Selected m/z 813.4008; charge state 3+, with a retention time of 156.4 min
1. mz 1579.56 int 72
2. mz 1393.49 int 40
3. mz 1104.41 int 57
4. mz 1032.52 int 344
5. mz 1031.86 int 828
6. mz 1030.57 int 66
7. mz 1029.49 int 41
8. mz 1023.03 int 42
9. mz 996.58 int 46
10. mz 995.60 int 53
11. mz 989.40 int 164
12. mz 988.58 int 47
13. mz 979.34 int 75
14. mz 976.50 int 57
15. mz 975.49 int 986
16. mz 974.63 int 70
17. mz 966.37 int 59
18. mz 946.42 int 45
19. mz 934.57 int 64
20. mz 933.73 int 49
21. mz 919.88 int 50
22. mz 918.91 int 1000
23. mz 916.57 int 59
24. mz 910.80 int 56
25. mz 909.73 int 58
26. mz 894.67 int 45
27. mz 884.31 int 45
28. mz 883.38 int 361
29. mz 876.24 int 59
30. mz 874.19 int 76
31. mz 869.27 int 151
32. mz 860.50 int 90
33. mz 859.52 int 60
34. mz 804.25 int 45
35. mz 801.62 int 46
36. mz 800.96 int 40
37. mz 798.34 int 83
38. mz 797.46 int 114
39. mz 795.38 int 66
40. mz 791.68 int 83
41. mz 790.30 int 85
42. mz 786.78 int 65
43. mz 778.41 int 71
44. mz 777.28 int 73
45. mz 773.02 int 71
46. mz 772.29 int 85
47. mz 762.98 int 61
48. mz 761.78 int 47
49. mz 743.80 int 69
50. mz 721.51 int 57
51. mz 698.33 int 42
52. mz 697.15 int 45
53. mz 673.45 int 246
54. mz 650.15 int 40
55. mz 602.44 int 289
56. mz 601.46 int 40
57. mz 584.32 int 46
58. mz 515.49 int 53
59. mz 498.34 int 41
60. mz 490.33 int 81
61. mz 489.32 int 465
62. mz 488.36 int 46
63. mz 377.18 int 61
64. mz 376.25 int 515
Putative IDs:
1. [TMT6plex]-MEC[Carbamidomethyl]PEIDC[Carbamidomethyl]EEGWALLK[TMT6plex]	0.99
Formula: C100[13C]8H170N22[15N]2O33S3; Error: +3.0 ppm; Explained intensity: 53%; Cleavages seen: 11 of 15; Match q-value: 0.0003; From protein: Antiviral innate immune response effector IFIT1 (IFIT1, P09914); Species: Homo sapiens
Ions assigned: [(376.25, "y1"), (377.18, "y1 iso1"), (489.32, "y2"), (602.44, "y3"), (650.15, "b3"), (673.45, "y4"), (761.78, "b10(2+)"), (790.30, "b11(2+)"), (859.52, "y5"), (876.24, "b5"), (883.38, "b12(2+)"), (916.57, "y6"), (918.91, "b13(2+)"), (989.40, "b6"), (1023.03, "b15-H2O(2+)"), (1031.86, "b15(2+)"), (1104.41, "b7"), (1393.49, "b9"), (1579.56, "b11")]

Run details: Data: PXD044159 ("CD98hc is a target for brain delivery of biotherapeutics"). The material is from Homo sapiens. Proteolytic enzyme: trypsin. Acquisition details: instrument Orbitrap Fusion, fragmentation CID. Fragments were measured at unit resolution, so match them within 0.5 m/z.